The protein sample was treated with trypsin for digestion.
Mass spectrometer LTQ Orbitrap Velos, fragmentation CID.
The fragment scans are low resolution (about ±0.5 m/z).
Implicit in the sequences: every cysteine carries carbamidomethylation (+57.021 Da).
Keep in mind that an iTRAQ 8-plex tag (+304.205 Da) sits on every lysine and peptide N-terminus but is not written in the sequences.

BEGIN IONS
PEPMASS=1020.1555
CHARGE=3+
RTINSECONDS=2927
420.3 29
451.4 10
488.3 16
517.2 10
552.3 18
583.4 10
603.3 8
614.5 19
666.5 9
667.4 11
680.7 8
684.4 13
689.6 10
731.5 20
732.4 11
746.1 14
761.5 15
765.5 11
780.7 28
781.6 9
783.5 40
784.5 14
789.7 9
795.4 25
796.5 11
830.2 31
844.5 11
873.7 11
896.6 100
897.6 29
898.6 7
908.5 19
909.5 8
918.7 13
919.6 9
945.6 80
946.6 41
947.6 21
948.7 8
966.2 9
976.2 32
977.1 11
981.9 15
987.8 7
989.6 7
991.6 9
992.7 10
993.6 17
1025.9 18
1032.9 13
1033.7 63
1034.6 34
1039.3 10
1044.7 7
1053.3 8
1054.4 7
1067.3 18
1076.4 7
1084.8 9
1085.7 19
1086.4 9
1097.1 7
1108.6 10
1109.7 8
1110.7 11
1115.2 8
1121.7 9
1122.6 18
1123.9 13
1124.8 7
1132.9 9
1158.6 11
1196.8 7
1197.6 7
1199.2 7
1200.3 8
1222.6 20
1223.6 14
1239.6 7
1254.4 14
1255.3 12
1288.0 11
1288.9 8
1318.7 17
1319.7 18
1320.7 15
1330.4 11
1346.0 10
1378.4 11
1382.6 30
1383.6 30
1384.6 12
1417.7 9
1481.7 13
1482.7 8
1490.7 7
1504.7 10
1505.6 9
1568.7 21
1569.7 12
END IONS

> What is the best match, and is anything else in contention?
DYTVLHPSCLSVCNVTIQDTM(ox)ER
Probability: 0.99

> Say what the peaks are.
{"b5+": 896.6, "b6+": 1033.7, "b4+": 783.5, "b6+ isotope": 1034.6, "b14++": 976.2, "b12-H2O++": 830.2, "y11+ isotope": 1383.6, "y11+": 1382.6, "b5+ isotope": 897.6, "b1+": 420.3, "y6+": 795.4, "y13+": 1568.7, "y10+": 1222.6, "y7+": 908.5, "y4+": 552.3, "b15++": 1025.9, "y10+ isotope": 1223.6, "b4+ isotope": 784.5, "b19++": 1254.4, "b10++": 746.1, "b3+": 684.4, "y12+": 1481.7, "y13+ isotope": 1569.7, "b21++": 1378.4, "b4-H2O+": 765.5, "y6+ isotope": 796.5, "y5+": 667.4, "b2+": 583.4, "y9+": 1108.6, "b9++": 689.6, "y3+": 451.4, "b17++": 1132.9, "b3-H2O+": 666.5, "b11++": 789.7, "y12+ isotope": 1482.7, "y7+ isotope": 909.5, "y9+ isotope": 1109.7, "b18++": 1196.8, "b16++": 1076.4}

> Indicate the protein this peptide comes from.
Wings apart-like protein homolog (Wapl, D4ADT3, Rattus norvegicus), residues 364 to 386; the same sequence is also encoded elsewhere (other genes: 1).

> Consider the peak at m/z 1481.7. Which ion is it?
The peak at m/z 1481.7 is assigned to y12+, which represents the last 12 residues (VCNVTIQDTMER), charge 1+.